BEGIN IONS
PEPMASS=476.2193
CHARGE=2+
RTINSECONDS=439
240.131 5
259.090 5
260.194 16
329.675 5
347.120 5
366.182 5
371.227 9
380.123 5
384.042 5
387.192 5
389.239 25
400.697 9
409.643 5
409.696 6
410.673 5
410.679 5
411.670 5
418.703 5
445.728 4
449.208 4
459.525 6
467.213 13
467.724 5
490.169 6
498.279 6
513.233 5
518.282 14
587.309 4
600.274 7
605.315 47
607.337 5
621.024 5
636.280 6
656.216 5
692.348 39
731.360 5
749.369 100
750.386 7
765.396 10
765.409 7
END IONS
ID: DSGSSEEKL 0.99
Mods: none
Formula: C37H62N10O19
Precursor error: +5.0 ppm
Intensity explained: 69%
Bond coverage: 8 of 8
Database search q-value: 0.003
Protein: Osteopontin (Spp1, P10923)
Residues: 23-31
Species: Mus musculus
Marked peaks: {"y2+": 260.19, "y3+": 389.24, "y4+": 518.28, "y5+": 605.32, "y6+": 692.35, "y7+": 749.37, "y8++": 418.70, "b4+": 347.12, "b8++": 410.67, "y3-H2O+": 371.23, "y5-H2O+": 587.31, "y7-H2O+": 731.36, "y7-H2O++": 366.18, "y8-H2O++": 409.70, "precursor-H2O++": 467.21, "int(EE)": 259.09}

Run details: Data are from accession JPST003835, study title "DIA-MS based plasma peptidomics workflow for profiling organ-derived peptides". Sample organism: Mus musculus. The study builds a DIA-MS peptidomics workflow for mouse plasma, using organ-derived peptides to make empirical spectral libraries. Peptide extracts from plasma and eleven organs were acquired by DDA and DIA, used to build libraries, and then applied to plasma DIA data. Sample conditions: material: plasma; extract: endogenous peptide extract. No protease was used to prepare these peptides. Spectra from timsTOF HT.